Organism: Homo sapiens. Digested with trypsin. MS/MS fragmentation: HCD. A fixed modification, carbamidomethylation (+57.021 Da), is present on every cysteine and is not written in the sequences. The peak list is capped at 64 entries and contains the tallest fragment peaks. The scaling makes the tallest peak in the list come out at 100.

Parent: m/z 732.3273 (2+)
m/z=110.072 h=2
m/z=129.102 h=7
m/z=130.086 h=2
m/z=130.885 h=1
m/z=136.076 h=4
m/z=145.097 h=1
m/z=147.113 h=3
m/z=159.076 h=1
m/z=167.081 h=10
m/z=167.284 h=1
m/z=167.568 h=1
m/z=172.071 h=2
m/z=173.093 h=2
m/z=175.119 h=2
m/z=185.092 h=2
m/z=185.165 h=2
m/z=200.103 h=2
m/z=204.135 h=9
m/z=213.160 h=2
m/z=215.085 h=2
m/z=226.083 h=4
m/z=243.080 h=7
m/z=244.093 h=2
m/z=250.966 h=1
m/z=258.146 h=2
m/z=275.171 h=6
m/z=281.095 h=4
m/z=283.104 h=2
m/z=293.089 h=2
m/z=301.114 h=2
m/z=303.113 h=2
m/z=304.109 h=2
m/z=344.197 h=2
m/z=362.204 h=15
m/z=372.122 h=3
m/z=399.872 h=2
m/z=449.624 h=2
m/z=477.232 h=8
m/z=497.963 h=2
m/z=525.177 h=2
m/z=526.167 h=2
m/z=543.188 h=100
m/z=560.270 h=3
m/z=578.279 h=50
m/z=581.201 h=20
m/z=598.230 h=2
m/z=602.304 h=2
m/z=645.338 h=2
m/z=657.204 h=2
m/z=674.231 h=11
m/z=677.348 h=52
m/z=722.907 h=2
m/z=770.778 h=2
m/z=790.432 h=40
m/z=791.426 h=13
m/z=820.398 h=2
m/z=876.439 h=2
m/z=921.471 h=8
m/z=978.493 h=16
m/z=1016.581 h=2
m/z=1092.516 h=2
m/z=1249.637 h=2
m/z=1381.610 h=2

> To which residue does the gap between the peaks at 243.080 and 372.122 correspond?
Taking the difference yields 129.042, in agreement with glutamate (E), residue mass 129.043.

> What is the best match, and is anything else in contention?
#1 [Gln->pyro-Glu]-QMENGMLVTDSAGK, almost certain

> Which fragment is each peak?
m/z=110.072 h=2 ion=none
m/z=129.102 h=7 ion=y1-H2O
m/z=130.086 h=2 ion=y1-NH3
m/z=130.885 h=1 ion=none
m/z=136.076 h=4 ion=none
m/z=145.097 h=1 ion=none
m/z=147.113 h=3 ion=y1
m/z=159.076 h=1 ion=int. SA
m/z=167.081 h=10 ion=none
m/z=167.284 h=1 ion=none
m/z=167.568 h=1 ion=none
m/z=172.071 h=2 ion=int. NG
m/z=173.093 h=2 ion=none
m/z=175.119 h=2 ion=none
m/z=185.092 h=2 ion=none
m/z=185.165 h=2 ion=int. LV-CO
m/z=200.103 h=2 ion=none
m/z=204.135 h=9 ion=y2
m/z=213.160 h=2 ion=int. LV
m/z=215.085 h=2 ion=a2
m/z=226.083 h=4 ion=int. EN-H2O
m/z=243.080 h=7 ion=b2
m/z=244.093 h=2 ion=int. EN
m/z=250.966 h=1 ion=none
m/z=258.146 h=2 ion=y3-NH3
m/z=275.171 h=6 ion=y3
m/z=281.095 h=4 ion=none
m/z=283.104 h=2 ion=int. ENG-H2O
m/z=293.089 h=2 ion=none
m/z=301.114 h=2 ion=int. ENG
m/z=303.113 h=2 ion=int. NGM
m/z=304.109 h=2 ion=none
m/z=344.197 h=2 ion=y4-H2O
m/z=362.204 h=15 ion=y4
m/z=372.122 h=3 ion=b3
m/z=399.872 h=2 ion=none
m/z=449.624 h=2 ion=none
m/z=477.232 h=8 ion=y5
m/z=497.963 h=2 ion=none
m/z=525.177 h=2 ion=b5-H2O
m/z=526.167 h=2 ion=b5-NH3
m/z=543.188 h=100 ion=b5
m/z=560.270 h=3 ion=y6-H2O
m/z=578.279 h=50 ion=y6
m/z=581.201 h=20 ion=none
m/z=598.230 h=2 ion=none
m/z=602.304 h=2 ion=none
m/z=645.338 h=2 ion=none
m/z=657.204 h=2 ion=b6-NH3
m/z=674.231 h=11 ion=b6
m/z=677.348 h=52 ion=y7
m/z=722.907 h=2 ion=none
m/z=770.778 h=2 ion=none
m/z=790.432 h=40 ion=y8
m/z=791.426 h=13 ion=none
m/z=820.398 h=2 ion=none
m/z=876.439 h=2 ion=none
m/z=921.471 h=8 ion=y9
m/z=978.493 h=16 ion=y10
m/z=1016.581 h=2 ion=none
m/z=1092.516 h=2 ion=none
m/z=1249.637 h=2 ion=none
m/z=1381.610 h=2 ion=none

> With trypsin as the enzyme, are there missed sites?
The peptide contains none.

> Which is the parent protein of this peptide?
Multidrug resistance-associated protein 1 (ABCC1, P33527), residues 895 to 908.